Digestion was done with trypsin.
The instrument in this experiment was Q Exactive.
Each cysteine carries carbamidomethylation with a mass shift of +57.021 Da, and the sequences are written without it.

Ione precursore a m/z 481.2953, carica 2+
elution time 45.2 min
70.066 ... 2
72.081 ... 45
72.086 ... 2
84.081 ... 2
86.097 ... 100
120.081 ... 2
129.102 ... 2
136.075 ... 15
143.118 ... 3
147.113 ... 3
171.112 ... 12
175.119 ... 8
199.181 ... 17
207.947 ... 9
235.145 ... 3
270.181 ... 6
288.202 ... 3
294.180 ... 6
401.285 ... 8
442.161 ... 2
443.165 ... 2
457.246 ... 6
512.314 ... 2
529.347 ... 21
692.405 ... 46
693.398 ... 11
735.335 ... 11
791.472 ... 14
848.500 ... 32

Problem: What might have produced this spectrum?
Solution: {"LGVYQLLR": 0.99}

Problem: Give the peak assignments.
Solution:
* 72.08 = Imm-V
* 86.10 = Imm-L/I
* 136.08 = Imm-Y
* 143.12 = a2+
* 171.11 = b2+
* 175.12 = y1+
* 270.18 = b3+
* 288.20 = y2+
* 401.29 = y3+
* 512.31 = y4-NH3+
* 529.35 = y4+
* 692.41 = y5+
* 791.47 = y6+
* 848.50 = y7+

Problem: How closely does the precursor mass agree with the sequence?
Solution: The m/z should be 481.2951 in theory, so the error is +0.4 ppm.